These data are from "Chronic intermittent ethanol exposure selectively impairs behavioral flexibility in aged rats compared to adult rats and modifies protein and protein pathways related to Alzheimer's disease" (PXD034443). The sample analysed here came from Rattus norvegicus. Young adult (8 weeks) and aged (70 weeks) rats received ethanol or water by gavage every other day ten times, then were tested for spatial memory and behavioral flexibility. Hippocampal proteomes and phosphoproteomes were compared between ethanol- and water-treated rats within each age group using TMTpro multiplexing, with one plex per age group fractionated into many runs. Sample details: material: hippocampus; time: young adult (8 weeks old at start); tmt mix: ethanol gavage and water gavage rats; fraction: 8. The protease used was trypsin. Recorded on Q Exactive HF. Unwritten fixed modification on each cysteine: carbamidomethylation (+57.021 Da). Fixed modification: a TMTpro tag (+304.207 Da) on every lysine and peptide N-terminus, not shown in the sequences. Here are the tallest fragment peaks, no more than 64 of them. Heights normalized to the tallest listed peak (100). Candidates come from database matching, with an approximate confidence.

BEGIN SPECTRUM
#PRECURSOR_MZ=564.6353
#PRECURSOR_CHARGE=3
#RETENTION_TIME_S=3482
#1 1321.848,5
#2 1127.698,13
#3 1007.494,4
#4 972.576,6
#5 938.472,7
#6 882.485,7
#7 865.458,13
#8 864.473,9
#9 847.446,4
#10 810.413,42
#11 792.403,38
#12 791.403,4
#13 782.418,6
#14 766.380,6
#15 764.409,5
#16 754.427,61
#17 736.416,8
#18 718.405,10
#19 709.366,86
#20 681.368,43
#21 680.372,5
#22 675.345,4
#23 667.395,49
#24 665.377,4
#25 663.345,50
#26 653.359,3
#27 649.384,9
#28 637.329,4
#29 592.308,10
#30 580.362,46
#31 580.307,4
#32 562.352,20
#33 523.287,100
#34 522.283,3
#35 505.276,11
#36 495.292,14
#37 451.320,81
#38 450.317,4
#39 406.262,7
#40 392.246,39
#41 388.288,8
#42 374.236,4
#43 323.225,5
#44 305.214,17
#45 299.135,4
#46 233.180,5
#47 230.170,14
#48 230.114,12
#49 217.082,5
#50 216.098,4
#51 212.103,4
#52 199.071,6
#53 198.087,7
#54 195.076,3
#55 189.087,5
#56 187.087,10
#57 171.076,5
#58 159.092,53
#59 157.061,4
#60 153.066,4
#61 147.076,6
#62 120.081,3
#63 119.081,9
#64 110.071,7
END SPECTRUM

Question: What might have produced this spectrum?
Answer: {"SMWTQSSEK": "very strong, 99%"}

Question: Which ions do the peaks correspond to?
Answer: 523.29 = b2 | 709.37 = b3 | 451.32 = y1 | 754.43 = y4 | 159.09 = Imm-W | 667.40 = y3 | 580.36 = y2 | 681.37 = a3 | 810.41 = b4 | 392.25 = b1 | 792.40 = b4-H2O | 562.35 = y2-H2O | 305.21 = tag ion | 495.29 = a2 | 865.46 = y5-NH3 | 230.11 = internal-TQ | 505.28 = b2-H2O | 864.47 = y5-H2O | 649.38 = y3-H2O | 736.42 = y4-H2O | 938.47 = b5 | 198.09 = internal-QS-H2O | 882.49 = y5 | 199.07 = internal-SE-H2O | 782.42 = a4 | 217.08 = internal-SE | 189.09 = internal-SE-CO | 212.10 = internal-TQ-H2O | 216.10 = internal-QS | 1007.49 = b6-H2O

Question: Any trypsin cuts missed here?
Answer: No.

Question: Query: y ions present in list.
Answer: y1, y2, y3, y4 and y5.

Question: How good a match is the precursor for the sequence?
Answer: Taking 564.6355 as the calculated m/z, the error equals -0.3 ppm.